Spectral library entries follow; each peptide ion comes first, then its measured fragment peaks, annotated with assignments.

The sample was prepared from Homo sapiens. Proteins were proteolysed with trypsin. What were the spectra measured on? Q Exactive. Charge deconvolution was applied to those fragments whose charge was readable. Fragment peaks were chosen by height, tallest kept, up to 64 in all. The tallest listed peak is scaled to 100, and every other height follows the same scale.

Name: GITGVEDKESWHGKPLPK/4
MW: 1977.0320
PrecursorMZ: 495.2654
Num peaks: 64
101.07 4
102.06 5 imm E
110.07 21 imm H
116.07 4
120.08 8
129.10 41 y1-H2O
130.09 7 y1-NH3
131.08 8 int. TG-CO
136.08 12
143.12 100 a2
147.11 12 y1
155.08 4
157.10 5 int. GV
158.09 3
159.08 16 int. TG
159.09 5 imm W
171.11 14 b2
175.12 11
187.14 7
211.14 3 int. PL
213.12 3
226.15 11 y2-H2O
235.12 2
240.13 3 int. KE-H2O
244.17 32 y2
258.14 5 int. KE
322.19 5
323.19 5
451.23 4
452.25 6
454.30 8 y4
501.24 3
533.32 5
537.28 6
560.31 4
589.81 3 y10²⁺
597.65 3
603.32 4 y16³⁺
617.28 6
639.42 12 y6
642.35 4
645.27 4
653.86 3 y11²⁺
691.35 5
711.37 5 y12²⁺
711.88 6 y12²⁺ iso1
718.37 15
721.40 12
775.90 9 y13²⁺
776.36 6
776.48 7 y7
782.89 4
790.42 4
820.47 9
971.50 6
1049.58 3 y9
1178.61 4
1307.62 3
1463.73 2
1532.78 13 y13-H2O
1649.86 12 y14
1706.88 8 y15
1808.93 6
1979.16 4
Estimated confidence: 99%

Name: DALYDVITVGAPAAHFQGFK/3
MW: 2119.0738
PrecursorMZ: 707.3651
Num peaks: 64
101.07 7 imm Q
110.07 6 imm H
119.35 3
120.08 38 imm F
129.10 8 y1-H2O
134.49 3
136.08 33 imm Y
141.07 3
147.11 7 y1
159.08 19 a2
173.13 14 int. TV-CO
175.12 6
177.10 5
183.11 5 int. TV-H2O
185.17 6
187.07 43 b2
187.11 5 int. DV-CO
187.14 4 int. IT-CO
197.13 5 int. IT-H2O
200.14 4
201.12 7 int. TV
215.10 7 int. DV
215.14 4 int. IT
232.14 6
233.17 6
240.14 4 y4²⁺
249.16 5
255.13 5
258.14 13 int. TVG
272.16 3 a3
277.15 4 y2-NH3
279.10 6 int. YD
286.14 4
296.20 5
300.16 27 b3
348.19 3
378.16 12 int. YDV
392.18 5 int. LYD
413.51 3
428.21 3
429.24 6
446.04 4
501.20 3
547.27 5
575.75 4
592.31 5
615.32 5 y12²⁺
617.28 3
626.33 7 y5
688.80 4
752.36 5
763.39 5 y6
768.39 4
820.38 4
834.43 4 y7
856.41 4
985.49 4 y9-NH3
988.52 5
1002.52 100 y9
1016.51 7
1037.48 5
1130.57 54 y11
1229.64 5 y12
1330.70 10 y13
Estimated confidence: 99%